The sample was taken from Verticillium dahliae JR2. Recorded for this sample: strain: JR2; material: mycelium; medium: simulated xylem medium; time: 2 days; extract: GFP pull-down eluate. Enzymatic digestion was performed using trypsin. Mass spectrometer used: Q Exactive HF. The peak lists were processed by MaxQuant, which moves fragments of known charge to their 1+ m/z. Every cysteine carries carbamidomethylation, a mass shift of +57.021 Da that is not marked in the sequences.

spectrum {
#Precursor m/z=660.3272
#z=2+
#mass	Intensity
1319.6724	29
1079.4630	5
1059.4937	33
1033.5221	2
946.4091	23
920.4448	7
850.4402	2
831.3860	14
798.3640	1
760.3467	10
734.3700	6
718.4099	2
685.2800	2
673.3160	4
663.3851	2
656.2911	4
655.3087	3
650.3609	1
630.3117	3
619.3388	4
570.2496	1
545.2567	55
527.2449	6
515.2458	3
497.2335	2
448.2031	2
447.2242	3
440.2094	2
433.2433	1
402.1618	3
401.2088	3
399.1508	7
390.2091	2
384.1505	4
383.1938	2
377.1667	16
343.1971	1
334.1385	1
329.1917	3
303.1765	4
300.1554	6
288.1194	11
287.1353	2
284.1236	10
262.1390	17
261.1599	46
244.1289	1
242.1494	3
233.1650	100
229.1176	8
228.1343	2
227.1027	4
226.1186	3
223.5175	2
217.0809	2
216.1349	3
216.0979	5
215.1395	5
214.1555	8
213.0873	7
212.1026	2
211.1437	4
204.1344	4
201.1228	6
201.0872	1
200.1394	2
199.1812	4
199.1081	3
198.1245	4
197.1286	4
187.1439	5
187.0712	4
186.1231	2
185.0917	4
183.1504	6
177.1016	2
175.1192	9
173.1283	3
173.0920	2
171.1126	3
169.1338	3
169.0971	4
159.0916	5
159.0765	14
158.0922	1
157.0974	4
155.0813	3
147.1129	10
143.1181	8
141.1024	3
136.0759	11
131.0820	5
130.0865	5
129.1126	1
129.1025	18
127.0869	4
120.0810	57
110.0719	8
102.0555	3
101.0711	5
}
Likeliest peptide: FIIDASQPAN[Deamidated]DK
Probability: 99%
Also possible: none close
Molecular formula: C58H90N14O21; Calculated monoisotopic mass: 1318.6405 Da; Species: Verticillium dahliae; Precursor neutral mass: 1318.640 Da
Fragment ions:
101.0711 → imm(Q)
120.0810 → imm(F)
129.1025 → y1-H2O+
130.0865 → y1-NH3+
131.0820 → int AS-CO
141.1024 → int PA-CO
147.1129 → y1+
159.0765 → int AS
169.0971 → int PA
187.0712 → int DA
198.1245 → int QP-CO
201.1228 → int ID-CO
216.0979 → int SQ
226.1186 → int QP
229.1176 → int ID
233.1650 → a2+
244.1289 → y2-H2O+
261.1599 → b2+
262.1390 → y2+
284.1236 → int PAN[Deamidated]
287.1353 → int ASQ
300.1554 → int IDA
377.1667 → y3+
399.1508 → int PAN[Deamidated]D
402.1618 → int DASQ
448.2031 → y4+
527.2449 → y5-H2O+
545.2567 → y5+
655.3087 → y6-H2O+
656.2911 → y6-NH3+
673.3160 → y6+
760.3467 → y7+
831.3860 → y8+
946.4091 → y9+
1059.4937 → y10+